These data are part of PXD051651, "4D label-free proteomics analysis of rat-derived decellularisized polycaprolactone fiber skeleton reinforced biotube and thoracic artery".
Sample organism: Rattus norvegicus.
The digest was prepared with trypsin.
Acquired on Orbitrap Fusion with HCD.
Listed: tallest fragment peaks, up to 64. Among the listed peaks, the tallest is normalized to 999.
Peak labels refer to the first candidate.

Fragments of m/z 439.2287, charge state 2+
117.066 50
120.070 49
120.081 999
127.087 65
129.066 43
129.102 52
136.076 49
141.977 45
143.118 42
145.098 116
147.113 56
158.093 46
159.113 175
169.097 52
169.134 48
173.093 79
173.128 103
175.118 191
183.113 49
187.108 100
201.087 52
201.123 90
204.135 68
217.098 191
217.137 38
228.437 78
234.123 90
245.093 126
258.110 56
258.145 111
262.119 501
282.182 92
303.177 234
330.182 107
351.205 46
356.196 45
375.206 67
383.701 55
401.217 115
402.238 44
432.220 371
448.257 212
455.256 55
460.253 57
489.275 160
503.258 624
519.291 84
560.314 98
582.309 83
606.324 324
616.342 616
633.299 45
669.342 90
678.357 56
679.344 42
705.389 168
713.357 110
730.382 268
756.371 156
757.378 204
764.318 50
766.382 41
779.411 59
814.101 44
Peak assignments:
- y1 +R, 175.118
- y3 +GA, 303.177
- y4 +E, 432.220
- y5 +A, 503.258
- y6 +L, 616.342
- y7 +N, 730.382
- b2 +FN, 262.119
- b3 +L, 375.206
- y1-NH3, 158.093
- y7-NH3, 713.357
- b2-NH3, 245.093
- a2, 234.123
- int GA, 129.066
- int AE-CO, 173.093
- int AE, 201.087
- int AEG, 258.110
- immonium F, 120.081
Best hit: FNLAEGAR 99%
Modifications: none | Monoisotopic mass: 876.4454 Da | Error: -2.9 ppm | Share of listed intensity explained: 52% | Backbone bonds with an ion: 6 of 7 | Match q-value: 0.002 | Organism: Rattus norvegicus | Neutral mass: 876.443 Da | Cleavage: one end was not made by the enzyme | Residues whose order the peaks leave open: G6-A7